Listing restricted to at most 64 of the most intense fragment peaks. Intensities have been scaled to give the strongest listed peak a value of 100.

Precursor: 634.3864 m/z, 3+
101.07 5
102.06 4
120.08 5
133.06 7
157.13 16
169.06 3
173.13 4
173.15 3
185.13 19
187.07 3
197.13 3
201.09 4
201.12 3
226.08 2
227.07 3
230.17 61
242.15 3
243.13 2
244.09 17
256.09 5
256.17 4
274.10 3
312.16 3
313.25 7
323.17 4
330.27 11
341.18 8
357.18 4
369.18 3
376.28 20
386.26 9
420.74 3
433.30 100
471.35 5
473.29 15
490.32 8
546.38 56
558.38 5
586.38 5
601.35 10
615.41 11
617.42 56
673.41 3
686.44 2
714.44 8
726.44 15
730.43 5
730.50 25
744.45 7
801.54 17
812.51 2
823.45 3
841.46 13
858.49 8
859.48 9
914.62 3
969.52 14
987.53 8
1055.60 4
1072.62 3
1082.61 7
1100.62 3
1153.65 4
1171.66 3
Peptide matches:
1) EGSLK(+229.16)DQLALAIGK(+229.16) (confidence 99%)
Mods: a TMT 6/10/11-plex tag on K5 and a TMT 6/10/11-plex tag on K14; Bonds covered: 11 of 13; Protein: Elongation factor Ts, mitochondrial (TSFM, P43897); Residues: 179-192; Species: Homo sapiens; Measured neutral mass: 1900.137 Da
Assignments:
376.28: y1
433.30: y2
546.38: y3
617.42: y4
730.50: y5
801.54: y6
914.62: y7
187.07: b2
274.10: b3
744.45: b5
859.48: b6
987.53: b7
1100.62: b8
1171.66: b9
169.06: b2-H2O
256.09: b3-H2O
369.18: b4-H2O
726.44: b5-H2O
841.46: b6-H2O
969.52: b7-H2O
1082.61: b8-H2O
1153.65: b9-H2O
102.06: a1
1072.62: a8
157.13: internal LA-CO
173.13: internal SL-CO
185.13: internal LA
201.12: internal SL
242.15: internal QL
244.09: internal DQ
256.17: internal ALA
357.18: internal DQL
471.35: internal LK(+229.16)
473.29: internal K(+229.16)D
558.38: internal SLK(+229.16)
586.38: internal LK(+229.16)D
601.35: internal K(+229.16)DQ
615.41: internal GSLK(+229.16)
673.41: internal SLK(+229.16)D
714.44: internal LK(+229.16)DQ
101.07: Imm-Q
230.17: tag ion

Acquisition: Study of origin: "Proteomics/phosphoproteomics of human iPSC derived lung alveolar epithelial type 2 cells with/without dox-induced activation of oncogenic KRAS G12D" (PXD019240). The sample originates from Homo sapiens. Conditions of this sample: strain: iPSC line with NKX2-1 GFP and SFTPC tdTomato reporters; material: iPSC-derived alveolar epithelial type 2 cells; genotype: doxycycline-inducible KRAS G12D in AAVS1; extract: whole proteome; tmt mix: doxycycline vs vehicle. The digest was prepared with trypsin. Which instrument? Q Exactive HF-X. Multiply charged fragments may be listed at their singly charged m/z, since the data were charge-deconvoluted.